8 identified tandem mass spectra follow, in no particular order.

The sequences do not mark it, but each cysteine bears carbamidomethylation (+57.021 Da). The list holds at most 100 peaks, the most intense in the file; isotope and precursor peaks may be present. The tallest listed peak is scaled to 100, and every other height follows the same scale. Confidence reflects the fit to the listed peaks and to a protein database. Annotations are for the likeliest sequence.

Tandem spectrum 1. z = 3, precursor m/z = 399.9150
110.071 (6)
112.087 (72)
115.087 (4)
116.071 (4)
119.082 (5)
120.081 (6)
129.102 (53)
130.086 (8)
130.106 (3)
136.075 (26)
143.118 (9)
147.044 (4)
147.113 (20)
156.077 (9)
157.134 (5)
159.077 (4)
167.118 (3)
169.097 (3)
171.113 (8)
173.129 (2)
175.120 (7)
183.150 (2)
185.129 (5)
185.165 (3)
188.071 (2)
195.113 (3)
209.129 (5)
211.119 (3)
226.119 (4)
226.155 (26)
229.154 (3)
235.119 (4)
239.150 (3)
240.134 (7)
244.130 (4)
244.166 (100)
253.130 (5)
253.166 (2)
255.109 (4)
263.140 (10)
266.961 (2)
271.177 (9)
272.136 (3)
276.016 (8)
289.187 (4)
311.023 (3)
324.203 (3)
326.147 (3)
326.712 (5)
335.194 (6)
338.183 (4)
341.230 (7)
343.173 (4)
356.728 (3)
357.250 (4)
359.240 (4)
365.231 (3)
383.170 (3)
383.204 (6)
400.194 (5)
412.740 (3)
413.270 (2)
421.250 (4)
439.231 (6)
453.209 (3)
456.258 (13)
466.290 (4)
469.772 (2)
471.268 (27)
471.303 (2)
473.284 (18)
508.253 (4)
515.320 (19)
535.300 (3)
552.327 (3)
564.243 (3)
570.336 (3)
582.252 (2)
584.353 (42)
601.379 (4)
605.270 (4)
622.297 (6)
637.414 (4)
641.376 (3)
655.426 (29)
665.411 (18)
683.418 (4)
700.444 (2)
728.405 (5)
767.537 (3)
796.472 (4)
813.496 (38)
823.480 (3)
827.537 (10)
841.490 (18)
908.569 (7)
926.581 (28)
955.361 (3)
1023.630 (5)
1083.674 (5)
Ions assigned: {"147.113": "y1", "244.166": "y2", "357.250": "y3", "515.320": "y5", "185.129": "b2", "341.230": "b3", "456.258": "b4", "584.353": "b5", "683.418": "b6", "841.490": "b8", "421.250": "b8++", "129.102": "y1-H2O", "130.086": "y1-NH3", "226.155": "y2-H2O", "167.118": "b2-H2O", "324.203": "b3-NH3", "439.231": "b4-NH3", "665.411": "b6-H2O", "823.480": "b8-H2O", "412.740": "b8-NH3++", "157.134": "a2", "655.426": "a6", "813.496": "a8", "343.173": "int ARD", "471.268": "int ARDK", "112.087": "imm. R-NH3", "130.106": "y1-H2O 13C"}
First choice: IARDKVTGLPK
Estimated confidence: 98%
PTMs: none | Molecular formula: C53H96N16O15 | Explained intensity: 59% | Species: Caenorhabditis elegans | Cleavage: one end was not made by the enzyme

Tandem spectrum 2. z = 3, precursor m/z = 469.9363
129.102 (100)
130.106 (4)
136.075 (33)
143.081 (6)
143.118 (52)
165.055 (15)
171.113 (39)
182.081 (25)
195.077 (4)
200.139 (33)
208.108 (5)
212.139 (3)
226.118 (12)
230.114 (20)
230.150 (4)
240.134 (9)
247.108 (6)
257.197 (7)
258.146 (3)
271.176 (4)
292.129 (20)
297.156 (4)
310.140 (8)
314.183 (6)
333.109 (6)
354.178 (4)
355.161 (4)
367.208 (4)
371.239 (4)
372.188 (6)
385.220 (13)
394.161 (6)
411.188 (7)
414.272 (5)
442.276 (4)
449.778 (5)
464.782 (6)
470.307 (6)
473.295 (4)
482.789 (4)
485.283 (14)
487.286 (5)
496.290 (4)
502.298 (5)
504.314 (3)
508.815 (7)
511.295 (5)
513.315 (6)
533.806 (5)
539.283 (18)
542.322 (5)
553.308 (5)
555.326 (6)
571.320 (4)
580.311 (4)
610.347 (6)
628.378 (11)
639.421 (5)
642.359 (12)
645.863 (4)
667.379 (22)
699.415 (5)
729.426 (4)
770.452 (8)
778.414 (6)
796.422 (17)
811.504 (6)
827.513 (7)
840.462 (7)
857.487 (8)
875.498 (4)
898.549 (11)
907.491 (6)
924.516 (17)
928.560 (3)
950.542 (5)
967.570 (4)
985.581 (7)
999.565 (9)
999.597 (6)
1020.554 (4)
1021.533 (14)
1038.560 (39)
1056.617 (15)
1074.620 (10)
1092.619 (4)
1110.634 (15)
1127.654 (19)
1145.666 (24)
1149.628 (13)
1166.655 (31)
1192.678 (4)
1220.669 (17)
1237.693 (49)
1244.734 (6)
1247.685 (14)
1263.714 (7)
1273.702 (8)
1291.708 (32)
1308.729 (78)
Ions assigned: {"182.081": "y1", "310.140": "y2", "411.188": "y3", "539.283": "y4", "667.379": "y5", "796.422": "y6", "924.516": "y7", "1038.560": "y8", "1166.655": "y9", "1237.693": "y10", "1308.729": "y11", "171.113": "b2", "292.129": "y2-H2O", "394.161": "y3-NH3", "778.414": "y6-H2O", "907.491": "y7-NH3", "1020.554": "y8-H2O", "1021.533": "y8-NH3", "1149.628": "y9-NH3", "1220.669": "y10-NH3", "610.347": "y10-H2O++", "1291.708": "y11-NH3", "645.863": "y11-H2O++", "143.118": "a2", "143.081": "int AA", "200.139": "int AK", "212.139": "int KT-H2O", "230.114": "int TQ", "230.150": "int KT", "240.134": "int KE-H2O", "257.197": "int KK", "258.146": "int KE", "271.176": "int AAK", "314.183": "int AKN", "354.178": "int NKE-H2O", "371.239": "int KNK", "372.188": "int NKE", "385.220": "int AAKN", "442.276": "int AKNK", "487.286": "int EKKT", "136.075": "imm. Y"}
First choice: VAAKNKEKKTQY
Estimated confidence: 99%
PTMs: none | Molecular formula: C62H106N18O19 | Explained intensity: 58% | Species: Caenorhabditis elegans | Cleavage: one end was not made by the enzyme

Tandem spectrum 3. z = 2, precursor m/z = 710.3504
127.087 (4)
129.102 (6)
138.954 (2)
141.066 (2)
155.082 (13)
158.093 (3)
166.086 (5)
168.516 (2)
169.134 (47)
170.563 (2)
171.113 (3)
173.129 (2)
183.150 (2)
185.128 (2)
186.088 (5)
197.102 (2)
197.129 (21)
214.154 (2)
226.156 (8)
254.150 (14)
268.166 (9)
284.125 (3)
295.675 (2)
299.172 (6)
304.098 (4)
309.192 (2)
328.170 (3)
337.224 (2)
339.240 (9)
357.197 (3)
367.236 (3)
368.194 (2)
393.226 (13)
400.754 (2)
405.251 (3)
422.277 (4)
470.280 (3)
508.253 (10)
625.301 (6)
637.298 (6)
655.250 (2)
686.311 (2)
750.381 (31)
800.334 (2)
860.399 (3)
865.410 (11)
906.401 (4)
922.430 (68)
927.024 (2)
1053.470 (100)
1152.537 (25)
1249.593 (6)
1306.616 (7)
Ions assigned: {"166.086": "y1", "393.226": "y3", "508.253": "y4", "637.298": "y5", "750.381": "y6", "865.410": "y7", "922.430": "y8", "1053.470": "y9", "1152.537": "y10", "1249.593": "y11", "625.301": "y11++", "1306.616": "y12", "171.113": "b2", "268.166": "b3", "367.236": "b4", "339.240": "a4", "127.087": "int GP-CO", "155.082": "int GP", "169.134": "int PV-CO", "197.129": "int PV", "254.150": "int GPV", "304.098": "int MGD", "328.170": "int PVM"}
First choice: LGPVMGDLEDRAF
Estimated confidence: 99%
PTMs: none | Molecular formula: C62H98N16O20S | Explained intensity: 82% | Species: Caenorhabditis elegans | Cleavage: one end was not made by the enzyme

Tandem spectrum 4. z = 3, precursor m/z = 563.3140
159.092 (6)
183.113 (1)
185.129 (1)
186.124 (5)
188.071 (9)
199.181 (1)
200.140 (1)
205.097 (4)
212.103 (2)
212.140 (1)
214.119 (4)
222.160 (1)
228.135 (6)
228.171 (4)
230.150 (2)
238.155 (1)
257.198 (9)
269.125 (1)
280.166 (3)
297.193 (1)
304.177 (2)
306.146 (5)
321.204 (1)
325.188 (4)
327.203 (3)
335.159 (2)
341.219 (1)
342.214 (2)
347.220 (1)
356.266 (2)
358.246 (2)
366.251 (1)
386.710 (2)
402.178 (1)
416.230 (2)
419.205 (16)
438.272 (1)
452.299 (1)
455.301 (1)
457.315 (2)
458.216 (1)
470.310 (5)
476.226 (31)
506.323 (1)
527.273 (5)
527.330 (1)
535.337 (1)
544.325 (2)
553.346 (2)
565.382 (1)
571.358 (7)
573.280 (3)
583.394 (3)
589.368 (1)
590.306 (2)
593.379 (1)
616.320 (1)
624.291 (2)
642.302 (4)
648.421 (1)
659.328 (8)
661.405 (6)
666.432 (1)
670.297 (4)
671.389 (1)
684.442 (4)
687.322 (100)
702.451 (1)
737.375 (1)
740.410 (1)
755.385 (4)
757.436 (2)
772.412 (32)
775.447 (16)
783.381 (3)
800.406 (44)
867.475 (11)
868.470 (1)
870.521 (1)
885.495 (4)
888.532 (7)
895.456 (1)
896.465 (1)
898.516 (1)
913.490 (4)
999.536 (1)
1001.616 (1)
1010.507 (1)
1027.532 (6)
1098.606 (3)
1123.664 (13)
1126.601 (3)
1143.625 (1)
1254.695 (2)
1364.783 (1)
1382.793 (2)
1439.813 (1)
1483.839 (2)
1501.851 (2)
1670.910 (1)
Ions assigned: {"205.097": "y1", "306.146": "y2", "661.405": "y5", "775.447": "y6", "888.532": "y7", "1001.616": "y8", "304.177": "b2", "419.205": "b3", "476.226": "b4", "573.280": "b5", "687.322": "b6", "800.406": "b7", "913.490": "b8", "1027.532": "b9", "1126.601": "b10", "1254.695": "b11", "1382.793": "b12", "1483.839": "b13", "416.230": "y3-H2O", "544.325": "y4-H2O", "757.436": "y6-H2O", "870.521": "y7-H2O", "402.178": "b3-NH3", "458.216": "b4-H2O", "670.297": "b6-NH3", "335.159": "b6-H2O++", "783.381": "b7-NH3", "1010.507": "b9-NH3", "1364.783": "b12-H2O", "659.328": "a6", "772.412": "a7", "885.495": "a8", "999.536": "a9", "1098.606": "a10", "186.124": "int NV-CO", "200.140": "int NI-CO", "212.103": "int PN", "212.140": "int KT-H2O", "214.119": "int NV", "228.135": "int NI", "228.171": "int VK", "230.150": "int KT", "257.198": "int KK", "269.125": "int GPN", "325.188": "int PNI", "327.203": "int INV", "341.219": "int NII", "342.214": "int NVK", "356.266": "int VKK", "358.246": "int KKT", "438.272": "int PNII", "455.301": "int INVK", "457.315": "int VKKT", "470.310": "int NVKK", "159.092": "imm. W"}
First choice: RFDGPNIINVKKTW
Estimated confidence: 99%
PTMs: none | Molecular formula: C78H122N22O20 | Explained intensity: 80% | Species: Caenorhabditis elegans | Cleavage: one end was not made by the enzyme

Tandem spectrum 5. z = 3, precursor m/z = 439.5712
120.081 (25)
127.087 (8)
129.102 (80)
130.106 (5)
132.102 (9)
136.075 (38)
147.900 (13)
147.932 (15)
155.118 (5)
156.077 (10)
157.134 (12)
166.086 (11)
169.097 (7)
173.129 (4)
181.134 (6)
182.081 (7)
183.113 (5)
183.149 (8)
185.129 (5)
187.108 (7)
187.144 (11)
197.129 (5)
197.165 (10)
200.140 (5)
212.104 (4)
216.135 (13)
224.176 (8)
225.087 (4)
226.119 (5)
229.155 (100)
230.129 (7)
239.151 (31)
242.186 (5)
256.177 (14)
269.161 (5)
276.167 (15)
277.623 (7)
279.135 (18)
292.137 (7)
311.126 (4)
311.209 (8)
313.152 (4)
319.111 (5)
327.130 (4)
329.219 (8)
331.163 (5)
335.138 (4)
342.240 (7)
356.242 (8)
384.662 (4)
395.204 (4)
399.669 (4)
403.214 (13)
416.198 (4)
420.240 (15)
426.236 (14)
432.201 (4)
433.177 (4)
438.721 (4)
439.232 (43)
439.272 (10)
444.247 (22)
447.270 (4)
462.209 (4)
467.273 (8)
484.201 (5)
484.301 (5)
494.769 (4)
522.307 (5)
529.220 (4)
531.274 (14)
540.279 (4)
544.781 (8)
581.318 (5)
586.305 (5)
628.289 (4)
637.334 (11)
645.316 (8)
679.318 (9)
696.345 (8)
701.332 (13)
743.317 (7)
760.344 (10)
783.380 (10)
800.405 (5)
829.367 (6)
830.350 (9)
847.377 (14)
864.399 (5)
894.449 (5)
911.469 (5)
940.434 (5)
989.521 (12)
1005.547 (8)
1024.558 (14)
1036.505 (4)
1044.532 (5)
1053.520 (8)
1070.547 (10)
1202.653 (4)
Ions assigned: {"132.102": "y1", "229.155": "y2", "342.240": "y3", "256.177": "b2", "403.214": "b3", "531.274": "b4", "645.316": "b5", "760.344": "b6", "847.377": "b7", "544.781": "b9++", "239.151": "b2-NH3", "120.081": "b2-NH3++", "467.273": "b4-CH4SO", "581.318": "b5-CH4SO", "628.289": "b5-NH3", "696.345": "b6-CH4SO", "743.317": "b6-NH3", "783.380": "b7-CH4SO", "829.367": "b7-H2O", "830.350": "b7-NH3", "911.469": "b8-CH4SO", "1024.558": "b9-CH4SO", "1070.547": "b9-H2O", "311.209": "int SKL-H2O", "313.152": "int DSK-H2O", "329.219": "int SKL", "331.163": "int DSK", "432.201": "int RM[Oxidation]Q", "444.247": "int DSKL"}
First choice: VRM[Oxidation]QNDSKLPL
Estimated confidence: 99%
PTMs: oxidation on M3 | Molecular formula: C55H97N17O18S | Explained intensity: 38% | Species: Caenorhabditis elegans | Cleavage: one end was not made by the enzyme

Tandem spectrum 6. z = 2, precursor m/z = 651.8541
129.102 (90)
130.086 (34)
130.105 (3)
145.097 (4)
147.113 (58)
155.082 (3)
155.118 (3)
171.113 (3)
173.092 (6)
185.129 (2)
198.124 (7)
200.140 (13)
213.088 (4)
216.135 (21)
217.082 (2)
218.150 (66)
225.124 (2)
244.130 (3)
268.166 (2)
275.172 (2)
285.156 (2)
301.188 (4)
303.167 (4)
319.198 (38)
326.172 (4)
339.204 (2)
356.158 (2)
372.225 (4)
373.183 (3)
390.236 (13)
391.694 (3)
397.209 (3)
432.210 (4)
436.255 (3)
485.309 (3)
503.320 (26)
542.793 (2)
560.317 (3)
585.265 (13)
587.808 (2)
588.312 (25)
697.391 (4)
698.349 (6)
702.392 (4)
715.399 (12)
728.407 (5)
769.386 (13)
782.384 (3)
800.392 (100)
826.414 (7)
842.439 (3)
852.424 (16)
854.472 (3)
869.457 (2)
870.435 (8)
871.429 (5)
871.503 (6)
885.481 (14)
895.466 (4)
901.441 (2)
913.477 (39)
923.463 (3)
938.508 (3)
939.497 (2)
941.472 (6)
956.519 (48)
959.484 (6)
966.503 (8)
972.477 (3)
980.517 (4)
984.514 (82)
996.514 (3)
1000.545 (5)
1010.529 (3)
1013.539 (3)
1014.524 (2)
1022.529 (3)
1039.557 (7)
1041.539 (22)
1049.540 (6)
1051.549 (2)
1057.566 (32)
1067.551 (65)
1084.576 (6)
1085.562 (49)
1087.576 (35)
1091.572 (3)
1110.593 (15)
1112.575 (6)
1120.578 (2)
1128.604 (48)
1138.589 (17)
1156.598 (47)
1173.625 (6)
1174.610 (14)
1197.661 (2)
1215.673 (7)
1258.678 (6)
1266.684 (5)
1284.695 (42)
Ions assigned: {"147.113": "y1", "218.150": "y2", "319.198": "y3", "390.236": "y4", "503.320": "y5", "715.399": "y7", "871.503": "y8", "436.255": "y8++", "1000.545": "y9", "1087.576": "y10", "1215.673": "y11", "216.135": "b2", "303.167": "b3", "432.210": "b4", "588.312": "b5", "800.392": "b7", "913.477": "b8", "984.514": "b9", "1085.562": "b10", "1156.598": "b11", "129.102": "y1-H2O", "130.086": "y1-NH3", "200.140": "y2-H2O", "301.188": "y3-H2O", "372.225": "y4-H2O", "485.309": "y5-H2O", "697.391": "y7-H2O", "854.472": "y8-NH3", "1197.661": "y11-H2O", "198.124": "b2-H2O", "285.156": "b3-H2O", "782.384": "b7-H2O", "391.694": "b7-H2O++", "895.466": "b8-H2O", "966.503": "b9-H2O", "1067.551": "b10-H2O", "1138.589": "b11-H2O", "275.172": "a3", "560.317": "a5", "885.481": "a8", "956.519": "a9", "1057.566": "a10", "1128.604": "a11", "145.097": "int AT-CO", "155.082": "int AT-H2O", "173.092": "int AT", "185.129": "int LA", "213.088": "int PD", "217.082": "int SE", "244.130": "int ATA", "326.172": "int PDL", "373.183": "int SER", "397.209": "int PDLA", "130.105": "y1-H2O 13C"}
First choice: SKSERPDLATAK
Estimated confidence: 99%
PTMs: none | Molecular formula: C54H95N17O20 | Explained intensity: 79% | Species: Caenorhabditis elegans | Cleavage: one end was not made by the enzyme

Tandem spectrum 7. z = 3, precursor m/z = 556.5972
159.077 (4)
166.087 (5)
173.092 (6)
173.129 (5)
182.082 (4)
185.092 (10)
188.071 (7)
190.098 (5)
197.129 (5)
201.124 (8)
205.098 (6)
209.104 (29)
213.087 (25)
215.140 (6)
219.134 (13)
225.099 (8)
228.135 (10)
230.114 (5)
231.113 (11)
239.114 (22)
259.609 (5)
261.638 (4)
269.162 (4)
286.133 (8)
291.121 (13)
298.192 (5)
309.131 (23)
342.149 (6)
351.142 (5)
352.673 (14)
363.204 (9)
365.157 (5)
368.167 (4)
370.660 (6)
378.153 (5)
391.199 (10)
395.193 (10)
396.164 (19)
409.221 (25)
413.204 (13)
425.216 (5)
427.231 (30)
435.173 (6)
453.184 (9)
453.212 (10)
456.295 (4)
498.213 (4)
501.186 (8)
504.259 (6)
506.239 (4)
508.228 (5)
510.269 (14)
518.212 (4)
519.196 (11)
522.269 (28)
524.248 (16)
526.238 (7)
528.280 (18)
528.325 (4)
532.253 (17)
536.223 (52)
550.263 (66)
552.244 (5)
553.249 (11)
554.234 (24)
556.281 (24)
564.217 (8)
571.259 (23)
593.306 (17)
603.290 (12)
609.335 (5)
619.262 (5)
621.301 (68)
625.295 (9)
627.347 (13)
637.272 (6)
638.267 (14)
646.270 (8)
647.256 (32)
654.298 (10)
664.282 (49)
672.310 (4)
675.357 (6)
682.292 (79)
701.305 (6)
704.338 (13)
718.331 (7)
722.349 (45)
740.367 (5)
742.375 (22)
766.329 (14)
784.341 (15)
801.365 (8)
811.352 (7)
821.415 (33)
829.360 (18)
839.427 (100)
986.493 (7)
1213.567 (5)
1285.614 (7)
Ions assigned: {"219.134": "y2", "427.231": "y4", "528.280": "y5", "627.347": "y6", "742.375": "y7", "839.427": "y8", "986.493": "y9", "309.131": "b3", "396.164": "b4", "453.184": "b5", "554.234": "b6", "682.292": "b7", "829.360": "b8", "201.124": "y2-H2O", "409.221": "y4-H2O", "510.269": "y5-H2O", "609.335": "y6-H2O", "821.415": "y8-H2O", "291.121": "b3-H2O", "378.153": "b4-H2O", "435.173": "b5-H2O", "536.223": "b6-H2O", "664.282": "b7-H2O", "811.352": "b8-H2O", "368.167": "a4", "526.238": "a6", "654.298": "a7", "801.365": "a8", "159.077": "int GT", "173.092": "int AT", "185.092": "int PD-CO", "209.104": "int HA", "213.087": "int PD", "225.099": "int HS", "230.114": "int TQ", "239.114": "int TH", "413.204": "int PDVT", "453.212": "int DVTH", "550.263": "int PDVTH", "621.301": "int PDVTHA"}
First choice: GNHSGTQFPDVTHATV
Estimated confidence: 99%
PTMs: none | Molecular formula: C71H106N22O25 | Explained intensity: 61% | Species: Caenorhabditis elegans | Cleavage: one end was not made by the enzyme

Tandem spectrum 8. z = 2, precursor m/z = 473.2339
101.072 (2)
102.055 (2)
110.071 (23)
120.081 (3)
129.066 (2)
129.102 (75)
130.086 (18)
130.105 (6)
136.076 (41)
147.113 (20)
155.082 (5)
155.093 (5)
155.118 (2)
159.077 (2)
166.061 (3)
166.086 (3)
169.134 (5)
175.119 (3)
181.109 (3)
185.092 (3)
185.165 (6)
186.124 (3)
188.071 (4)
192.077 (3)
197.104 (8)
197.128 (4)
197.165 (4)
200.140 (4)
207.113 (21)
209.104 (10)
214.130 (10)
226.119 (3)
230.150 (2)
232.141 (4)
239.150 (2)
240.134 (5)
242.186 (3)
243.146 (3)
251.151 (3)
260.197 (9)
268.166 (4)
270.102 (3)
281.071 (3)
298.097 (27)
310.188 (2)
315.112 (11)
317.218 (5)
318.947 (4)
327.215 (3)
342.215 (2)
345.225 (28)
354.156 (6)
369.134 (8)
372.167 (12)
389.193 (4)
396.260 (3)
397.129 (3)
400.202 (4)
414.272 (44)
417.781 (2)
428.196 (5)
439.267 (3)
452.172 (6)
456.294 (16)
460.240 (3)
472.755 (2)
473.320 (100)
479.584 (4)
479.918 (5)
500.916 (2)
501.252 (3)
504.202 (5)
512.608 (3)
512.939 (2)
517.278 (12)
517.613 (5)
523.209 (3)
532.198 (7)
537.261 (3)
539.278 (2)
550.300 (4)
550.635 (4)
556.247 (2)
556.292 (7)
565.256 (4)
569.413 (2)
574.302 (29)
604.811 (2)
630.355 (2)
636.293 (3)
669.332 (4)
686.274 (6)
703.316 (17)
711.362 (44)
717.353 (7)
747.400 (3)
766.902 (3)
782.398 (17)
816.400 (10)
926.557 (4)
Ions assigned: {"147.113": "y1", "260.197": "y2", "317.218": "y3", "414.272": "y4", "574.302": "y5", "711.362": "y6", "782.398": "y7", "372.167": "b3", "532.198": "b4", "686.274": "b6", "129.102": "y1-H2O", "130.086": "y1-NH3", "242.186": "y2-H2O", "396.260": "y4-H2O", "354.156": "b3-H2O", "207.113": "a2", "504.202": "a4", "268.166": "int PGL", "315.112": "int CPG", "369.134": "int AHC", "428.196": "int CPGL", "452.172": "int HCPG", "110.071": "imm. H", "136.076": "imm. Y", "130.105": "y1-H2O 13C"}
First choice: YAHCPGLK
Estimated confidence: 99%
PTMs: only the fixed ones | Molecular formula: C42H64N12O11S | Explained intensity: 49% | Species: Caenorhabditis elegans | Cleavage: one end was not made by the enzyme

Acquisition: Sample species: Caenorhabditis elegans. Enzyme used for proteolysis: chymotrypsin.